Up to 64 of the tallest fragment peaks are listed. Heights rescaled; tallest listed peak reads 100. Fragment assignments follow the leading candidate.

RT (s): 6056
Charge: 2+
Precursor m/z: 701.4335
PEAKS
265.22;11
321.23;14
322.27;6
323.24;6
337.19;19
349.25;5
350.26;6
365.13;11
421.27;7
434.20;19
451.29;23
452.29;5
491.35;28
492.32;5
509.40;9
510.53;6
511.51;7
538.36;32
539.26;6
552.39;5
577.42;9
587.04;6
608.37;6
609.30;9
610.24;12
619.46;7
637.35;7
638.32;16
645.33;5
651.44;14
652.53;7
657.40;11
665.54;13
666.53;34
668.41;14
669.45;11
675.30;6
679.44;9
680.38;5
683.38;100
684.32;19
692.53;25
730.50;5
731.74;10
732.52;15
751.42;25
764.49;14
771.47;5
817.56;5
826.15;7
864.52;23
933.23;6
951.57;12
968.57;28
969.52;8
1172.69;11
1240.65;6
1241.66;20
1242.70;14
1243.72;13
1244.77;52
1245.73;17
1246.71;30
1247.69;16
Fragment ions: y1 +K[+304.2071] 451.29, y2 +S 538.36, y3 +L 651.44, y4 +L 764.49, y6 +GF 968.57, b1 +[+304.2071]-E 434.20, b2 +G 491.35, b3 +F 638.32, b4 +L 751.42, b5 +L 864.52, b6 +S 951.57, a3 610.24, p-H2O 2+ 692.53, y1 isotope 452.29, b2 isotope 492.32, y2 isotope 539.26, y3 isotope 652.53, y6 isotope 969.52
Rank 1: [+304.2071]-EGFLLSK[+304.2071] [99%]
Modified residues: a TMTpro tag on the N-terminus and a TMTpro tag on K7
Matched intensity: 33%
Precursor neutral mass: 1400.852 Da
Residues whose order the peaks leave open: none

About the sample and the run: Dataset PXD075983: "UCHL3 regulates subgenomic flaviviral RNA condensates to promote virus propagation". The sample is from Homo sapiens. Biotin-labelled proteins captured on streptavidin magnetic beads, eluted by boiling, digested, TMT labelled, peptides fractionated; LC-MS/MS on Q Exactive Orbitrap. Sample conditions: strain: HEK293; material: streptavidin pulldown of cell lysate; extract: biotinylated proteins (BASU proximity labelling, streptavidin enrichment); mixed conditions: ZIKV sfRNA-BoxB or control RNA motif, Zika virus or mock infection. The protease here was trypsin. Run on Q Exactive HF, fragmented with CID. The fragment scans are low resolution (about ±0.5 m/z).